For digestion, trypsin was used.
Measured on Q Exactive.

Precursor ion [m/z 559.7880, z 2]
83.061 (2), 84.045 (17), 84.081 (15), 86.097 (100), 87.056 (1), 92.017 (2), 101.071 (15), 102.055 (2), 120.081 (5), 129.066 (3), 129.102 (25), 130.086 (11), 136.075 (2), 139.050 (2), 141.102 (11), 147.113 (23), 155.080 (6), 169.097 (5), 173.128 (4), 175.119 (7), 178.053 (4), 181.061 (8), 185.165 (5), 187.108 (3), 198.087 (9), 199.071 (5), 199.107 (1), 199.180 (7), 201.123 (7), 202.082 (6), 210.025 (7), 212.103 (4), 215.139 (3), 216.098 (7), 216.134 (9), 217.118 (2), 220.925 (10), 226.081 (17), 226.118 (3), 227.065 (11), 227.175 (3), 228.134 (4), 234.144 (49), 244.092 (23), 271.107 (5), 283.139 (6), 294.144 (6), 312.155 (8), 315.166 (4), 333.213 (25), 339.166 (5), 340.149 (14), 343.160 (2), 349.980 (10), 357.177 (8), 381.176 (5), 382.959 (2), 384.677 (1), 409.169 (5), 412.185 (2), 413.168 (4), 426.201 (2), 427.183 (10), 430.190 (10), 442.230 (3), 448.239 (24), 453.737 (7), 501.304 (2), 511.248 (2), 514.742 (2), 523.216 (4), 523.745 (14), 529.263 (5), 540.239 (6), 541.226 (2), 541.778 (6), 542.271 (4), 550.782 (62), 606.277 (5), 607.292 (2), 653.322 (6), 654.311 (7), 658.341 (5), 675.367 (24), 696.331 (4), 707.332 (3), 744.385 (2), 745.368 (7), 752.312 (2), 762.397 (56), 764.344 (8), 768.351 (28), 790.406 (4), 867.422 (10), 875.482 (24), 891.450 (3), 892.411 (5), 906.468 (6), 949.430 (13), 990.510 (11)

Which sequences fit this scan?
QDLSNLDVSK
Confidence: near certain
Runners-up: none

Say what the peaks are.
147.11 y(1) | 234.14 y(2) | 333.21 y(3) | 448.24 y(4) | 675.37 y(6) | 762.40 y(7) | 875.48 y(8) | 990.51 y(9) | 244.09 b(2) | 357.18 b(3) | 129.10 y(1)-H2O | 130.09 y(1)-NH3 | 216.13 y(2)-H2O | 217.12 y(2)-NH3 | 658.34 y(6)-NH3 | 744.39 y(7)-H2O | 745.37 y(7)-NH3 | 226.08 b(2)-H2O | 227.07 b(2)-NH3 | 339.17 b(3)-H2O | 340.15 b(3)-NH3 | 426.20 b(4)-H2O | 427.18 b(4)-NH3 | 540.24 b(5)-H2O | 541.23 b(5)-NH3 | 653.32 b(6)-H2O | 654.31 b(6)-NH3 | 768.35 b(7)-H2O | 867.42 b(8)-H2O | 101.07 a(1) | 216.10 a(2) | 550.78 p-H2O 2+ | 169.10 VS-H2O internal | 173.13 LS-CO internal | 187.11 VS internal | 201.12 LS internal | 202.08 SN internal | 228.13 NL internal | 315.17 LSN internal | 343.16 NLD internal | 430.19 DLSN internal | 442.23 NLDV internal | 84.05 Q-NH3 immonium | 84.08 K-NH3 immonium | 86.10 L/I immonium | 87.06 N immonium

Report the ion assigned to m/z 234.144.
The ion y(2) gives the peak at m/z 234.144; it corresponds to the last 2 residues (SK), charge 1+.

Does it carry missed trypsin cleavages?
Zero.

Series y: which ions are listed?
y1, y2, y3, y4, y6, y7, y8 and y9.